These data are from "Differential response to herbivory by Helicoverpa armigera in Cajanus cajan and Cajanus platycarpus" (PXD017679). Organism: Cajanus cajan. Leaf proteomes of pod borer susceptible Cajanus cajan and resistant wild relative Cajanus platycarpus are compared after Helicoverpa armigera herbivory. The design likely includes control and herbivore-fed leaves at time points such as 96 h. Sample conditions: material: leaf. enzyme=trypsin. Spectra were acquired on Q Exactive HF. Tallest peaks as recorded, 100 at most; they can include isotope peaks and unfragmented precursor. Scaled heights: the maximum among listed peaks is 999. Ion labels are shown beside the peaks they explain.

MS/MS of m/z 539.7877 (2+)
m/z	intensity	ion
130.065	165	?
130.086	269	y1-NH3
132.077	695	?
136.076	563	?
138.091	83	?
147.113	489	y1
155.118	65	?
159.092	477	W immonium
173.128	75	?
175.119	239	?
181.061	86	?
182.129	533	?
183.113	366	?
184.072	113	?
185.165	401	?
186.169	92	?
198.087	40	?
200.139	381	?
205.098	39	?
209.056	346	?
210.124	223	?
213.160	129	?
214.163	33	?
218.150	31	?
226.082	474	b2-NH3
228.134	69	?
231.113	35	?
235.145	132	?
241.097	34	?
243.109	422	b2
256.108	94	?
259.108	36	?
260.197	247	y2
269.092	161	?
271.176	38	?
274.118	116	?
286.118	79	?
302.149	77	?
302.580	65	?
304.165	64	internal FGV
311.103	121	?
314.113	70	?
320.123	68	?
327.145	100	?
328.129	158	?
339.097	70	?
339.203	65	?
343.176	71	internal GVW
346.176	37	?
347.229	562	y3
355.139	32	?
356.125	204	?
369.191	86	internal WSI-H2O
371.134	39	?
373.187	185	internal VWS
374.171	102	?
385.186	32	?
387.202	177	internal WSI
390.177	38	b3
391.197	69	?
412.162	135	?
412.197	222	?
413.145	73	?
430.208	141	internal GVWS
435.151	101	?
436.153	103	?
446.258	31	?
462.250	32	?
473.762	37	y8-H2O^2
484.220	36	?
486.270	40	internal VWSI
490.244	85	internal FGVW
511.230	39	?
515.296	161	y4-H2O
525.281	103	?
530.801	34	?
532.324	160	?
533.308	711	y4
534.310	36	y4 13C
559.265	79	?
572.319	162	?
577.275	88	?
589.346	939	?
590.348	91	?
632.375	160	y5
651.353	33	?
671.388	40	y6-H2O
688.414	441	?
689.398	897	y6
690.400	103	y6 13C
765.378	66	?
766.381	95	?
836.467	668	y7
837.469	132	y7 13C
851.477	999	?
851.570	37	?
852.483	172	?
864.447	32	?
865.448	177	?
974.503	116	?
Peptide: NQFGVWSIK
ID confidence: confident, 99%
Modified residues: none
Calculated mass: 1077.5607 Da
Mass error: +0.1 ppm
Matched intensity: 37%
Cleavages seen: 7 of 8
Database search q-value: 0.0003
Species: Cajanus cajan
Neutral mass: 1077.561 Da
Order taken from the database: N1-Q2